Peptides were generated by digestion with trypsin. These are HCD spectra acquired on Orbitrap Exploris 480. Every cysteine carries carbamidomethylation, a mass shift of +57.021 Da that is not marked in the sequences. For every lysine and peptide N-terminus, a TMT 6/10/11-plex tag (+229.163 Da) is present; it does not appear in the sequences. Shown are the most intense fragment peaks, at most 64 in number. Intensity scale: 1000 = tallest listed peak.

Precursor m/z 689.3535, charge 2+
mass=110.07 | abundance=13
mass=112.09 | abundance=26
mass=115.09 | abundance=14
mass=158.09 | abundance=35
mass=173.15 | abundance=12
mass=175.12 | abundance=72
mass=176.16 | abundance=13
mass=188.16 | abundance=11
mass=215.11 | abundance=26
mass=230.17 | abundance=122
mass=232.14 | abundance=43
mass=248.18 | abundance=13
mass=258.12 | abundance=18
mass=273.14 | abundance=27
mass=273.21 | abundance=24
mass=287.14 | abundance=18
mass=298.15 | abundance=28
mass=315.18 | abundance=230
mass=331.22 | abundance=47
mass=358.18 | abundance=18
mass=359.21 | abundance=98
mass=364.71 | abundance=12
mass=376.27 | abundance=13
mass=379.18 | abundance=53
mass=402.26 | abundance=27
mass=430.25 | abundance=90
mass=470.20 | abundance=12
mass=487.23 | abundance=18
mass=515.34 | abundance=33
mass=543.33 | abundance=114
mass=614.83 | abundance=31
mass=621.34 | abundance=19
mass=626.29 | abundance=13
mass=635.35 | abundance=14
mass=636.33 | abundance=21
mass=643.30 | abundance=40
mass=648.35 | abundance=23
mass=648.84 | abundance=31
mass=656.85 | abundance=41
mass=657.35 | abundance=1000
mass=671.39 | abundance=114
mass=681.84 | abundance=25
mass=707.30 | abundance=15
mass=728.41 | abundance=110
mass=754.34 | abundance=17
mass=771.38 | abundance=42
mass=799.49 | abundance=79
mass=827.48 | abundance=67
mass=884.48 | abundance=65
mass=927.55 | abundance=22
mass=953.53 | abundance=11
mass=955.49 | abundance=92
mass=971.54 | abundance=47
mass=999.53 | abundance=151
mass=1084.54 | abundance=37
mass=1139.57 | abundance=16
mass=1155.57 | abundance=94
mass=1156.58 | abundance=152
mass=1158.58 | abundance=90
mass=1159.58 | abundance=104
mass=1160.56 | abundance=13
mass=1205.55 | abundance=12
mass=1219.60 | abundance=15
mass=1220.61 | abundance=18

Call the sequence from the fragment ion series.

The precursor ion at m/z 689.3535 carries charge 2+, so its neutral mass is 1376.692 Da.

y series, reading in from the C-terminus, initial value water plus a proton (19.018):
y1 175.12: +156.10 = R
y2 232.14: +57.02 = G
y3 379.18: +147.04 = M(+15.99)
y(n) 707.30: +328.12 = an unread stretch
MH+ minus the last y ion: 670.40 = an unread stretch

b series, read from the N-terminus, starting from a proton (1.007):
b1 359.21: +358.20 = E with the terminal +229.16
b2 430.25: +71.04 = A
b3 543.33: +113.08 = L/I
b4 671.39: +128.06 = Q
b5 728.41: +57.02 = G
b6 827.48: +99.07 = V
b8 999.53: +172.05 = perhaps D + G (order unknown)
From the last b ion to the whole peptide (MH+, less water): 360.16 = an unread stretch

These steps get as far as EALQGV<gap 172.05>M(ox)GR, leaving the gaps open. Any L could be I.

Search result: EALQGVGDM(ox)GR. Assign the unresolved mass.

172.05: GD, 172.048 by calculation
Total: 1376.692 Da calculated, 1376.692 Da from the precursor.

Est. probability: 99%
Peaks accounted for:
y1	175.12
y2	232.14
y3	379.18
y7	707.30
b1	359.21
b2	430.25
b3	543.33
b4	671.39
b5	728.41
b6	827.48
b8	999.53
y1-17	158.09
y2-17	215.11
y3-64	315.18
y5-64	487.23
y8-64	771.38
y10-64	955.49
a1	331.22
a2	402.26
a3	515.34
a6	799.49
a8	971.54
parent-64(2+)	657.35
imm(R-17)	112.09
cleaved tag	230.17